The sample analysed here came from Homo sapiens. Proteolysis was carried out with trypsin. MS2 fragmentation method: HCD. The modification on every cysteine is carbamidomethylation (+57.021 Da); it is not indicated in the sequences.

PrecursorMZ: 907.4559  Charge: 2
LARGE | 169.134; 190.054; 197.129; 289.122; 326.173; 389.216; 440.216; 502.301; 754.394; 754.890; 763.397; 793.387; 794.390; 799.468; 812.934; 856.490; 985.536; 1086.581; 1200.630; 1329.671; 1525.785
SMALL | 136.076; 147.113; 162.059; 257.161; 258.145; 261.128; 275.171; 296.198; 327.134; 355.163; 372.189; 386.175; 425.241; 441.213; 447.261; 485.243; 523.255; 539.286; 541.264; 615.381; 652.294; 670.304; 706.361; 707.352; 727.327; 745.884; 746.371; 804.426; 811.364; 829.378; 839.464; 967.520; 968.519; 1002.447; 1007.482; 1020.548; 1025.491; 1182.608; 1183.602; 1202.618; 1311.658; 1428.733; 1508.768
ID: (ac)-M(ox)VPVENTEGPSLLNQK
Probability: 0.99
PTMs: acetylation on the N-terminus and oxidation on M1 | Elemental formula: C77H128N20O28S | Theoretical neutral mass: 1812.8928 Da | Error: +2.5 ppm | Stretches of unproven order: P10-S11
Fragment annotation: y1 = 147.113, y2 = 275.171, y3 = 389.216, y4 = 502.301, y5 = 615.381, y7 = 799.468, y8 = 856.490, y9 = 985.536, y10 = 1086.581, y11 = 1200.630, y12 = 1329.671, y13 = 1428.733, y14 = 1525.785, y14^2 = 763.397, y15^2 = 812.934, b1 = 190.054, b2 = 289.122, b3 = 386.175, b4 = 485.243, b7 = 829.378, y2-H2O = 257.161, y2-NH3 = 258.145, y3-NH3 = 372.189, y8-NH3 = 839.464, y9-H2O = 967.520, y11-H2O = 1182.608, y11-NH3 = 1183.602, y12-H2O = 1311.658, y13-NH3^2 = 706.361, y14-NH3 = 1508.768, y14-H2O^2 = 754.394, y14-NH3^2 = 754.890, y15-NH3^2 = 804.426, b7-H2O = 811.364, a1 = 162.059, a2 = 261.128, int VP-CO = 169.134, int VP = 197.129, int VPV = 296.198, int PVE = 326.173, int VPVE = 425.241, int PVEN = 440.216, int PVENT = 541.264, int PVENTE = 670.304, y9-H2O 13C = 968.519